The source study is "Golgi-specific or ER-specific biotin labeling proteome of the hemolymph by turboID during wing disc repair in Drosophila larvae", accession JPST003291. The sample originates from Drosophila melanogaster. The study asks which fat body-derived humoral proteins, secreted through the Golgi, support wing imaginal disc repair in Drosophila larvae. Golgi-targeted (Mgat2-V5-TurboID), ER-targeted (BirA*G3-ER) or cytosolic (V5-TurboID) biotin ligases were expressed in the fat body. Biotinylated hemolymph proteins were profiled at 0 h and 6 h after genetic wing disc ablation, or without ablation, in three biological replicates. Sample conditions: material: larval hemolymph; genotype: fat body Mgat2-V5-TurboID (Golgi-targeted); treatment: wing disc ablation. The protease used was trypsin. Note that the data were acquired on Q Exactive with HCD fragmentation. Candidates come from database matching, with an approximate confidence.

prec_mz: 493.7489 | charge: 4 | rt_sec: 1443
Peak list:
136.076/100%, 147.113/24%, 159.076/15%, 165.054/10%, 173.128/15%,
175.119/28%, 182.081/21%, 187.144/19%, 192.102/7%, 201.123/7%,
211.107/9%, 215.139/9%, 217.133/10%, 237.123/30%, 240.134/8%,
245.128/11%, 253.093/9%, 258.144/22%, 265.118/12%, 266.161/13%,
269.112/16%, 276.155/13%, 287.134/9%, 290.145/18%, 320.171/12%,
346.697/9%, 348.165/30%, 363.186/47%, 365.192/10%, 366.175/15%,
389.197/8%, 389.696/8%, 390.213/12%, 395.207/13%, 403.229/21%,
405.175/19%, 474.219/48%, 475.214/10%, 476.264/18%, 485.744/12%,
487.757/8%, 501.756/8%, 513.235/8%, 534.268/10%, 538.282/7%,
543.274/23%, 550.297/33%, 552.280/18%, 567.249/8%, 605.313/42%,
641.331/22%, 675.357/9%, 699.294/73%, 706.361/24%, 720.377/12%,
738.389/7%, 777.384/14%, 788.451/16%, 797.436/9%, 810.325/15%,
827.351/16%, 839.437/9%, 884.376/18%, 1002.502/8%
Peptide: LN(deam)HKPFTYTYTIESEK, 80%
Precursor neutral mass: 1970.966 Da
Peak identities:
y1: 147.113
y2: 276.155
y3: 363.186
y5: 605.313
y6: 706.361
y8(2+): 485.744
b3: 366.175
b6: 738.389
b7: 839.437
b8: 1002.502
b8(2+): 501.756
b9(2+): 552.280
y2-H2O: 258.144
y4-H2O: 474.219
b2-H2O: 211.107
b3-H2O: 348.165
b4-H2O: 476.264
b6-H2O: 720.377
b9-H2O(2+): 543.274
a2: 201.123
internal-TI-CO: 187.144
internal-TI: 215.139
internal-PF-CO: 217.133
internal-TY-CO: 237.123
internal-PF: 245.128
internal-N(deam)H: 253.093
internal-TY: 265.118
internal-HK: 266.161
internal-FTYT: 513.235
immonium Y: 136.076